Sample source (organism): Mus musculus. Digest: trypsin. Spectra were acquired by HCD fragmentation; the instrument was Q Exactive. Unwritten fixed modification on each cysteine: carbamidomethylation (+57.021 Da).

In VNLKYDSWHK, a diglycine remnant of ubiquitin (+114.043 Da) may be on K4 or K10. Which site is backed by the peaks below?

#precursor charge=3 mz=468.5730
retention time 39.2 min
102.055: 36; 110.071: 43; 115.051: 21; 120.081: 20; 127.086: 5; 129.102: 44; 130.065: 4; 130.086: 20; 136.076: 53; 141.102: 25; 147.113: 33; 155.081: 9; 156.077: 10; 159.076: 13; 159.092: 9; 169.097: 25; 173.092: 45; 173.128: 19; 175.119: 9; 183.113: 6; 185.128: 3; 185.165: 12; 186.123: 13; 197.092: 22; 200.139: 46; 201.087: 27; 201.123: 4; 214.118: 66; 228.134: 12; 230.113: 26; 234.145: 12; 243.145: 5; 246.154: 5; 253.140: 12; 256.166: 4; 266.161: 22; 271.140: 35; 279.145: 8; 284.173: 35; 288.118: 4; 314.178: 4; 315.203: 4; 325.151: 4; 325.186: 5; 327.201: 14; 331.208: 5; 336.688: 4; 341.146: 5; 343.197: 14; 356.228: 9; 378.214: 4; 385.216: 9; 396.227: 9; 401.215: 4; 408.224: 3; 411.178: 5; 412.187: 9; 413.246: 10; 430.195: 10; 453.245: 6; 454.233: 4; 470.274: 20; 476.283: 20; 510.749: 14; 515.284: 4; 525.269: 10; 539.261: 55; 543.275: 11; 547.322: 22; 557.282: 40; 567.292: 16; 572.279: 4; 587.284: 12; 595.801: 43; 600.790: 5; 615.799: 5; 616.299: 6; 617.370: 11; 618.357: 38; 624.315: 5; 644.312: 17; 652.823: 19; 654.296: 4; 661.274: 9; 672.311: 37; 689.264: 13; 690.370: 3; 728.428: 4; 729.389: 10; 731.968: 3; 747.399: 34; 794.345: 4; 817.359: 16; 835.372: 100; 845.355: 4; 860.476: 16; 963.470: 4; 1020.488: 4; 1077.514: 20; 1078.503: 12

y4 at 557.282, y5 at 672.311 and y6 at 835.372 can be explained by K4 but not by K10. VNLK[GG]YDSWHK, with K4 as the site.

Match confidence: near certain, 99%
Peaks accounted for:
835.372  y6
214.118  b2
539.261  y7++
136.076  Imm-Y
200.139  internal-NL-CO
129.102  y1-H2O
110.071  Imm-H
595.801  y8++
557.282  y4
672.311  y5
284.173  y2
147.113  y1
266.161  y2-H2O
197.092  b2-NH3
130.086  y1-NH3
470.274  internal-NLK[GG]
1077.514  y7
652.823  y9++
644.312  y9-NH3++
817.359  y6-H2O
327.201  b3
186.123  a2
228.134  internal-NL
587.284  y8-NH3++
159.092  Imm-W
356.228  internal-LK[GG]
279.145  y4++
411.178  internal-SWH
654.296  y5-H2O